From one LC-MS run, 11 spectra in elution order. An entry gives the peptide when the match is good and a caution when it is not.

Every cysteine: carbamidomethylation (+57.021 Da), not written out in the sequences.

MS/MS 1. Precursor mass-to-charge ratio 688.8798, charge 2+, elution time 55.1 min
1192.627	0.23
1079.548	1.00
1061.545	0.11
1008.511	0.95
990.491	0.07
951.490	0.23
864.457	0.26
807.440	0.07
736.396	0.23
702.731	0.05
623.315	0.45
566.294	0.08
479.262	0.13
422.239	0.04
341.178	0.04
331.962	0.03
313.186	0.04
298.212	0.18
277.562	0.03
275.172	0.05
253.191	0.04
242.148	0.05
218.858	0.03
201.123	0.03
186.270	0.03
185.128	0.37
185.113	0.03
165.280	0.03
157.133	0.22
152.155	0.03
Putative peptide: IAIAGSGALGSGFGAK
Confidence: 99%
Mods: none | Formula: C61H101N17O19 | Explained intensity: 93%
Fragment matches:
a2	157.133
b2	185.128
y2-NH3	201.123
int. IAG	242.148
y3	275.172
b3	298.212
int. AIAG	313.186
y4	422.239
y5	479.262
y6	566.294
y7	623.315
y8	736.396
y9	807.440
y10	864.457
y11	951.490
y12-H2O	990.491
y12	1008.511
y13-H2O	1061.545
y13	1079.548
y14	1192.627

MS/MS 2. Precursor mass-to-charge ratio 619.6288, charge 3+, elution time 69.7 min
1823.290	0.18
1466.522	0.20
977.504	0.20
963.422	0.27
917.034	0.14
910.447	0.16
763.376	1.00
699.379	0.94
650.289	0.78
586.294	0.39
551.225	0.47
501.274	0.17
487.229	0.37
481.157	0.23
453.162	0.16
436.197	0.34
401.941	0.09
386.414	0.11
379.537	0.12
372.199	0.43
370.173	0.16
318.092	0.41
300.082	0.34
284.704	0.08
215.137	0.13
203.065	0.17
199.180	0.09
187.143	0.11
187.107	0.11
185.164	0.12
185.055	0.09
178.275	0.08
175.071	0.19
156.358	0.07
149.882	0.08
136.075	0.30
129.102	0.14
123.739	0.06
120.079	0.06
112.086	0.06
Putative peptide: DSDYITGQTIIVDGGM(ox)R
Confidence: 99%
Mods: oxidation on M16 | Formula: C77H125N21O30S | Explained intensity: 74%
Fragment matches:
immonium R-NH3	112.086
immonium Y	136.075
a2	175.071
b2-H2O	185.055
int. IT-CO	187.143
b2	203.065
int. IT	215.137
b3-H2O	300.082
b3	318.092
y4-CH4SO	372.199
y4	436.197
a4	453.162
b4	481.157
y5-CH4SO	487.229
y5	551.225
y6-CH4SO	586.294
y6	650.289
y7-CH4SO	699.379
y7	763.376
y9	977.504

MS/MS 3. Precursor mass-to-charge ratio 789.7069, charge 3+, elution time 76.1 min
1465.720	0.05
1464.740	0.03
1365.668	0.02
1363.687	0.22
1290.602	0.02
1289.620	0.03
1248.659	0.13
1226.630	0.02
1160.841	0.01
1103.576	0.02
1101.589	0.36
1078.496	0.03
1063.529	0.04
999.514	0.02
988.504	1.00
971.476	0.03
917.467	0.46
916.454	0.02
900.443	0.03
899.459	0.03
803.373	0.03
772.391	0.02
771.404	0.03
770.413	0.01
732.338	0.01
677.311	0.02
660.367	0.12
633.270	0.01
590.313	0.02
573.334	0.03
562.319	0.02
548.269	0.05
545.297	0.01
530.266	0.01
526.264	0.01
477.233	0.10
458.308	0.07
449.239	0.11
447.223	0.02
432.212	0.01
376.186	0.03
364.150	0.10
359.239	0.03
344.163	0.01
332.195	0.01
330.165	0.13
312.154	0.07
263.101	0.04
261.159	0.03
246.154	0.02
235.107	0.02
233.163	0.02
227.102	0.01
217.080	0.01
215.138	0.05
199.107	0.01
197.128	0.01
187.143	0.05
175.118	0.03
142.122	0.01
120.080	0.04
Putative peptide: M(ox)PVTVSEGFNPEFLAVM(ox)SHDK
Confidence: 90%
Mods: oxidation on M1 and oxidation on M17 | Formula: C104H159N25O34S2 | Explained intensity: 7%
Fragment matches:
immonium F	120.080
y4-NH3^2+	235.107
b3	344.163
b5-H2O	526.264
y5	633.270
y6	732.338
y7	803.373
b9-CH4SO	900.443
y8	916.454
y9	1063.529
b10	1078.496
y11	1289.620
Probable co-eluting peptide: ITDFLAEQSDVIAR (2+), giving y1 175.118, b2 215.138, y2 246.154, b3 330.165, y3 359.239, y4 458.308, b4 477.233, y5 573.334, y6 660.367, y8 917.467, y9 988.504, y10 1101.589, y11 1248.659, y12 1363.687, y13 1464.740

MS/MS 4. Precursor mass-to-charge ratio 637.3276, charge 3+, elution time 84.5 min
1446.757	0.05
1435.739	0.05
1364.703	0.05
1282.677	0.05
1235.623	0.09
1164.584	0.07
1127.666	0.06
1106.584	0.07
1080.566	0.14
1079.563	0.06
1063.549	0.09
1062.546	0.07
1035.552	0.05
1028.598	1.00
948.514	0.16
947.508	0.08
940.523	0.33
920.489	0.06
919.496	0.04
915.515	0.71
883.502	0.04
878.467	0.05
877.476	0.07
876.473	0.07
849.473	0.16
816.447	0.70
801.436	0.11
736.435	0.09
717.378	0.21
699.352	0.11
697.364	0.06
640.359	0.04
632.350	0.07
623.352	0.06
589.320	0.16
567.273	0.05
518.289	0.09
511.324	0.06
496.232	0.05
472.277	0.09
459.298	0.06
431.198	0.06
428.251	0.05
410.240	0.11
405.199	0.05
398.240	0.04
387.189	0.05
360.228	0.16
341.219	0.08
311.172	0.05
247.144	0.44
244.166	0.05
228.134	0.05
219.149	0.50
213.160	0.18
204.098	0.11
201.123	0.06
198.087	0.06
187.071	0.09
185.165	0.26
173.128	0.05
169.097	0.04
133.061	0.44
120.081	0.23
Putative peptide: VDIDNADNIGFLIEHPK
Confidence: 90%
Mods: none | Formula: C85H132N22O28 | Explained intensity: 10%
Fragment matches:
immonium F	120.081
y2	244.166
y5	623.352
y6	736.435
y7	883.502
y8	940.523
y11	1282.677
Probable co-eluting peptide: FVIVVQALEEK (2+), giving b2 247.144, b3 360.228, y3 405.199, b4 459.298, y5 589.320, y6 717.378, y7 816.447, y8 915.515, y9 1028.598, y10 1127.666

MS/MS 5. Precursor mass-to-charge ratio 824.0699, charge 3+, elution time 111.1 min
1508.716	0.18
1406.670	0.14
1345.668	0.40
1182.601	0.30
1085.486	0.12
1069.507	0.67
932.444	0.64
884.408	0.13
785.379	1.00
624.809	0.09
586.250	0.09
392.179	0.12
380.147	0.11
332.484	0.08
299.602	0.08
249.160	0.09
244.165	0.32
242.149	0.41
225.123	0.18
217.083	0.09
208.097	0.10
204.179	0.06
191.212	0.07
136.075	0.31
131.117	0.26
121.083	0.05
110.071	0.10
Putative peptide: LQTDYIDLYYIHFPDNNTPK
Confidence: 90%
Mods: none | Formula: C115H164N26O35 | Explained intensity: 71%
Fragment matches:
immonium H	110.071
immonium Y	136.075
int. TD	217.083
b2-NH3	225.123
b2	242.149
y2	244.165
int. TDY	380.147
int. DYI	392.179
y7	785.379
y8	932.444
y9	1069.507
y10	1182.601
y12	1508.716

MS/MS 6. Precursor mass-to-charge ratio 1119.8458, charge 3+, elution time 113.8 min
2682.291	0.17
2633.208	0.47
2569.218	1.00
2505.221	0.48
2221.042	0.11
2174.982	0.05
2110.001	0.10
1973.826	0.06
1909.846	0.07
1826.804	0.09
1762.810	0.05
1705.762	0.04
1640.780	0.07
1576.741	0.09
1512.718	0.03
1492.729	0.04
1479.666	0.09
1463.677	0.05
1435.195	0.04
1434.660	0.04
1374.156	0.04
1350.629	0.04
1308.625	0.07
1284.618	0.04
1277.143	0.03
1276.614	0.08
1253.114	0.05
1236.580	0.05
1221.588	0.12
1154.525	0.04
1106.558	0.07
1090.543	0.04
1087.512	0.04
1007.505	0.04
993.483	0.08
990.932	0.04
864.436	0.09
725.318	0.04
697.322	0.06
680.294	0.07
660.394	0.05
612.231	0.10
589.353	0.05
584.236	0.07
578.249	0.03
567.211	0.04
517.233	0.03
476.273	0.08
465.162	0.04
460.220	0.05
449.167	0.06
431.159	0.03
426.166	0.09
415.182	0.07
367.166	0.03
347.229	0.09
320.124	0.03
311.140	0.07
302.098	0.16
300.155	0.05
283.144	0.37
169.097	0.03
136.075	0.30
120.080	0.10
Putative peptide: YFDGELPAYQGPLHELDEEM(ox)EAM(ox)ALETVK
Confidence: 90%
Mods: oxidation on M20 and oxidation on M23 | Formula: C148H221N33O52S2 | Explained intensity: 61%
Fragment matches:
immonium F	120.080
immonium Y	136.075
a2	283.144
int. GEL	300.155
int. DGE	302.098
b2	311.140
int. FDG	320.124
y3	347.229
int. DGEL	415.182
b3	426.166
int. FDGE	449.167
int. PAYQ	460.220
y4	476.273
a5	584.236
y5	589.353
b5	612.231
y6	660.394
a6	697.322
b6	725.318
y9	1007.505
y19^2+	1087.512
y10-CH4SO	1090.543
b13-NH3	1434.660
y14-CH4SO	1576.741
y19-CH4SO	2110.001
y23-CH4SO	2569.218
y23	2633.208
y24-CH4SO	2682.291

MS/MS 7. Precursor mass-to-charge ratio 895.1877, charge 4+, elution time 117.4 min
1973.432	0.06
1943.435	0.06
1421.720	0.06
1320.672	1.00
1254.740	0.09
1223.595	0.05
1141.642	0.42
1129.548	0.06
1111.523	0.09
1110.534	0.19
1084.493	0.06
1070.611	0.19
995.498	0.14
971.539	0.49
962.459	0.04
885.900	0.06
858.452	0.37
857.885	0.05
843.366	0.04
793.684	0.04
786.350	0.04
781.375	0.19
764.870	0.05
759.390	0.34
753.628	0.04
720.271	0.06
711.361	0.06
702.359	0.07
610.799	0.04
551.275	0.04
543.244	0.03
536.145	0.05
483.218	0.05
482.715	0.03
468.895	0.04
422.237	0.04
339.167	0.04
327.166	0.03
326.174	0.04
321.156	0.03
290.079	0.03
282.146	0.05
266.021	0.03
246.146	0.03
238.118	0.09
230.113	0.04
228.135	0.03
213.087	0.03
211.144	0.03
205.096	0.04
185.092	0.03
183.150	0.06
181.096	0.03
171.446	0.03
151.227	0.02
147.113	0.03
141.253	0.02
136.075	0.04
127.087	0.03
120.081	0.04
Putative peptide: QTAAQFGDFHVMVNNAGLGPTTPIDTITEEQFK
Confidence: 90%
Mods: none | Formula: C158H241N41O52S | Explained intensity: 40%
Fragment matches:
immonium F	120.081
y1	147.113
b2-NH3	213.087
int. GLG	228.135
b2	230.113
int. PID	326.174
y3	422.237
b5-NH3	483.218
b10-H2O^2+	543.244
y4	551.275
y12-H2O^2+	702.359
y12^2+	711.361
y6	781.375
b16-NH3^2+	857.885
b17-H2O^2+	885.900
y8	995.498
y9	1110.534
b22^2+	1129.548
y11	1320.672
y12	1421.720

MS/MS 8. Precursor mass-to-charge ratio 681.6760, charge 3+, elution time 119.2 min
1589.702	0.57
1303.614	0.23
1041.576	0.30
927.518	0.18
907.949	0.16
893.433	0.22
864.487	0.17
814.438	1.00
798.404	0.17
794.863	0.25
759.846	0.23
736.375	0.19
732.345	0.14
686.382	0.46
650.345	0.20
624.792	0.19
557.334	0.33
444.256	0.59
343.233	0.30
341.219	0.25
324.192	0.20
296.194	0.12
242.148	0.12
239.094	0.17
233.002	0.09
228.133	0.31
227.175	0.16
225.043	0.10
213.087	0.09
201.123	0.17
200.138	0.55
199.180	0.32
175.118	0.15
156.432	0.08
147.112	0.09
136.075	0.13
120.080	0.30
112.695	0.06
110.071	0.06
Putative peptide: (pyro)-QLVSSENNFNIQELPTAR
Confidence: 90%
Mods: cyclisation to pyroglutamate on the N-terminus | Formula: C88H139N25O31 | Explained intensity: 39%
Fragment matches:
immonium F	120.080
y1	175.118
a3	296.194
b3	324.192
y4	444.256
y5	557.334
y6	686.382
y7	814.438
y8	927.518
y9	1041.576

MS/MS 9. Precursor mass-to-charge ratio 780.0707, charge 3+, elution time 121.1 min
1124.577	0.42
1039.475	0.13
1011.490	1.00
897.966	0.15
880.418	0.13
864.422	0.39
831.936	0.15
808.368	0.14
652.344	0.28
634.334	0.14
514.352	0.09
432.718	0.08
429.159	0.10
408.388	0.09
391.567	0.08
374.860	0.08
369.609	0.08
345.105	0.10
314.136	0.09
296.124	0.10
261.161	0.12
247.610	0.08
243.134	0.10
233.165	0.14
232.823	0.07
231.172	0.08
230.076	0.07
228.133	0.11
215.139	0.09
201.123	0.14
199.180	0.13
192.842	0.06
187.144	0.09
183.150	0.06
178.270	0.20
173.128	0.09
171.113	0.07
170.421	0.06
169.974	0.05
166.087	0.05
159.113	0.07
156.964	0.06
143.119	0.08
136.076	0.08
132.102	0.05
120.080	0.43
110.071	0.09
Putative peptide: SLLHSNPDFIINDPSEINTVL
Confidence: 90%
Mods: none | Formula: C104H164N26O35 | Explained intensity: 58%
Fragment matches:
immonium H	110.071
immonium F	120.080
y1	132.102
a2	173.128
b2	201.123
int. EI-CO	215.139
y2	231.172
int. FI-CO	233.165
int. EI	243.134
int. FI	261.161
int. PSE-H2O	296.124
int. PSE	314.136
b8^2+	432.718
b6-H2O	634.334
b6	652.344
b8	864.422
b9	1011.490
b10	1124.577

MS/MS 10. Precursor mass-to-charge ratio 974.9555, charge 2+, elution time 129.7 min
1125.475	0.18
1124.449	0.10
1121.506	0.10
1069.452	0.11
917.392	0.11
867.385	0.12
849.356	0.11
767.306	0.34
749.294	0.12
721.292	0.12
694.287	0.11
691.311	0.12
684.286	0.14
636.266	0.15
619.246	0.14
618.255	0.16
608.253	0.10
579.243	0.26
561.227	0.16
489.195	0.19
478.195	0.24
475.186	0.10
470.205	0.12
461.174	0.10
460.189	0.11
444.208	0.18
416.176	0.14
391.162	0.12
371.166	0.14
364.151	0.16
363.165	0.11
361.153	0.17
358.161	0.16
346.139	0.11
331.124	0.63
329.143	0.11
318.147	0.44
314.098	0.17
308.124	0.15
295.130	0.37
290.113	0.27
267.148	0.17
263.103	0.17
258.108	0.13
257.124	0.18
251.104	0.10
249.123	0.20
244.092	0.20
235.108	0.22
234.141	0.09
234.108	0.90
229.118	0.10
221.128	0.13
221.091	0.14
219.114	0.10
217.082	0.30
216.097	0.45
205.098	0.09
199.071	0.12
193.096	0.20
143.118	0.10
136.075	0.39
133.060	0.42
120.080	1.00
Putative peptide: GIM(ox)VLNDSYEIGQAFFE
Confidence: 60%
Fragment matches:
immonium F	120.080
immonium Y	136.075
a2	143.118
y2	295.130
b3	318.147

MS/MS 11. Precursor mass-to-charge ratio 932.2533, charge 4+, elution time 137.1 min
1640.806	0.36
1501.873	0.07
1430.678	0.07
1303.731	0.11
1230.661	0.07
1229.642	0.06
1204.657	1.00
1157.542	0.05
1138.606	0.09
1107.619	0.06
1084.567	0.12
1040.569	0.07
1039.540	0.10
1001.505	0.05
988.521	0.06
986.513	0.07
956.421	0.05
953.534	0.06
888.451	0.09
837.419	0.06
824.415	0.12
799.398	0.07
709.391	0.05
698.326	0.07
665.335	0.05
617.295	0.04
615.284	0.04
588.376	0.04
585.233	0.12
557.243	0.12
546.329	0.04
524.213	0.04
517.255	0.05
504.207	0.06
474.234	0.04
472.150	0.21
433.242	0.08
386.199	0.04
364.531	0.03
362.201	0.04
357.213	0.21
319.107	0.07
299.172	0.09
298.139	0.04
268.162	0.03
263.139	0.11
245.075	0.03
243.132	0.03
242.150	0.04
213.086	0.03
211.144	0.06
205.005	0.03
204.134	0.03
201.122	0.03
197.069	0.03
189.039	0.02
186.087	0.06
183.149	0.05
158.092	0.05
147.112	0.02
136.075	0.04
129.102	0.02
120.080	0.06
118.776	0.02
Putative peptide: NALSPSQVLEVIVDETNQSTVVVVPDYQLSLAIGK
Confidence: 90%
Mods: none | Formula: C165H273N41O56 | Explained intensity: 39%
Fragment matches:
y1-H2O	129.102
immonium Y	136.075
y1	147.112
a2	158.092
b2	186.087
y2	204.134
int. AIG	242.150
b3	299.172
b4	386.199
int. PDYQ	504.207
y6	588.376
int. PDYQL	617.295
b10	1039.540
y10	1107.619
b11	1138.606
y11	1204.657
y23-NH3^2+	1229.642
y12	1303.731
y14	1501.873

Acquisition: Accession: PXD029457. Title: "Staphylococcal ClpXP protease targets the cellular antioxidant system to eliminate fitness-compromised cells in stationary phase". Sample: Staphylococcus aureus. The sample was digested using trypsin. Acquired on Orbitrap Fusion Lumos.